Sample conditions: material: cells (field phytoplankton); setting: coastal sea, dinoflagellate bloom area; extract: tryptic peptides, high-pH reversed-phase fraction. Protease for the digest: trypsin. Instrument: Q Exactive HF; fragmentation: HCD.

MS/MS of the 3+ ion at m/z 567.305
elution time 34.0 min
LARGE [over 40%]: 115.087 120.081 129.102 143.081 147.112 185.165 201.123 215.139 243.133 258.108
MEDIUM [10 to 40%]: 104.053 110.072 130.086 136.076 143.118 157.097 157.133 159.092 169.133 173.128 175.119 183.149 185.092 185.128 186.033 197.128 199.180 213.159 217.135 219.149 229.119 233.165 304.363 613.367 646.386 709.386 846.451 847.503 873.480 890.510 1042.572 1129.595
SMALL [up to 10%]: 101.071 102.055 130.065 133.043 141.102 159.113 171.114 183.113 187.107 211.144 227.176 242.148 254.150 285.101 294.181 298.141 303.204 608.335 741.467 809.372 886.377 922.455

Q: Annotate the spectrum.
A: 110.072: imm(H), 115.087: a2, 120.081: imm(F), 129.102: y1-18, 130.086: y1-17, 143.081: b2, 147.112: y1, 258.108: b3, 303.204: y3, 608.335: y6, 709.386: y7, 846.451: y8, 1042.572: y10, 1129.595: y11

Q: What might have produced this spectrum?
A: AADLSISPVHTSAFGVK
Conf.: 99%
Other contenders: none found

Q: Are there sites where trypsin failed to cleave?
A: It has none.

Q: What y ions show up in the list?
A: y1, y3, y6, y7, y8, y10 and y11.